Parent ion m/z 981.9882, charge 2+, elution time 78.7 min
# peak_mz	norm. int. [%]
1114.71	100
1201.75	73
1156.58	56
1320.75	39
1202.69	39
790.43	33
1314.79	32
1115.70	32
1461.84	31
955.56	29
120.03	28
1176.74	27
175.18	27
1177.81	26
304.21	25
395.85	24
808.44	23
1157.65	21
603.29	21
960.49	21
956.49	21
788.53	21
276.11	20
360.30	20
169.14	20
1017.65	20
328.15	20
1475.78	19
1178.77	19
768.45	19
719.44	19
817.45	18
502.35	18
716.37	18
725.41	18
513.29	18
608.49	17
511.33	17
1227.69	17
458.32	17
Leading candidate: SPTSEFLSPSLTLSPDER (confidence 0.99)
Modified residues: none | Molecular formula: C85H135N21O32 | Theoretical neutral mass: 1961.9582 Da | Intensity explained: 45% | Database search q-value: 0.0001 | Protein: Phosphatidylinositol-specific phospholipase C X domain-containing protein (TGME49_315080, S8GBS0) | Position in protein: 1241-1258 | Species: Toxoplasma gondii | Measured neutral mass: 1961.962 Da
Assigned peaks: y1 (175.18), y2 (304.21), y5 (603.29), y6 (716.37), y7 (817.45), y9 (1017.65), y10 (1114.71), y11 (1201.75), y12 (1314.79), y13 (1461.84), b5 (502.35), imm F (120.03), y10 13C (1115.70), y11 13C (1202.69)

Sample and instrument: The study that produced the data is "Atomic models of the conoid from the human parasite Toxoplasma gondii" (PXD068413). Organism(s): Toxoplasma gondii. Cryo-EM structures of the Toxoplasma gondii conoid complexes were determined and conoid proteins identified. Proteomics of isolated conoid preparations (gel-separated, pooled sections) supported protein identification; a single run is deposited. The sample was digested using trypsin. Acquisition instrument: Orbitrap Eclipse. Fragment m/z values are accurate only to about 0.5.